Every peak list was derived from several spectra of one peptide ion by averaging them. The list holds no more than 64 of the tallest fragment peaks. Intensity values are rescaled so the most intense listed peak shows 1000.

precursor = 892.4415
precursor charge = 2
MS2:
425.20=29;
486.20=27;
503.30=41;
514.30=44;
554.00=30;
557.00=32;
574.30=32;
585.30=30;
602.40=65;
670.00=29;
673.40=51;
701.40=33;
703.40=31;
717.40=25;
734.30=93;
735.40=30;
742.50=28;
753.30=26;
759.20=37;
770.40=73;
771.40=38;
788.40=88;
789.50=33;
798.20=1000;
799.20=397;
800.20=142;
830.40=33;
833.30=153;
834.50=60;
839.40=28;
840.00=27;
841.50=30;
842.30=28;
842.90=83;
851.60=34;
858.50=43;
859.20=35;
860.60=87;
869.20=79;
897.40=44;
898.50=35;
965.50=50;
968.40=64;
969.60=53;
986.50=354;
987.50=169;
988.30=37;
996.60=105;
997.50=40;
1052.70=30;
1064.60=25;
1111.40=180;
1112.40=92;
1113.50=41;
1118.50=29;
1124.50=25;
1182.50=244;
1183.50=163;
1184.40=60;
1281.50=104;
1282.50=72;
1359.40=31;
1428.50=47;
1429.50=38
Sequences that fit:
1. VGAQFVADVVPFEM[Oxidation]MK | 0.55
2. VGAQFVADVVPFEMM[Oxidation]K | 0.45
The doubt is over which residue is modified.
Source protein: D-mannonate oxidoreductase (uxuB, P39160)
Protein positions: 276-291
Labelled peaks, taking the likeliest candidate: 425.20 y3, 701.40 y5, 798.20 y6, 897.40 y7, 996.60 y8, 1111.40 y9, 1182.50 y10, 1281.50 y11, 842.90 y15^2, 503.30 b5, 602.40 b6, 673.40 b7, 788.40 b8, 986.50 b10, 486.20 b5-NH3, 585.30 b6-NH3, 770.40 b8-H2O, 968.40 b10-H2O, 574.30 a6, 789.50 b8 iso1, 799.20 y6 iso1, 987.50 b10 iso1, 997.50 y8 iso1, 1112.40 y9 iso1, 1183.50 y10 iso1, 1282.50 y11 iso1

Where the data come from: The sample is from Escherichia coli. The fragmentation method was CID. Fragment tolerance: 0.5 m/z.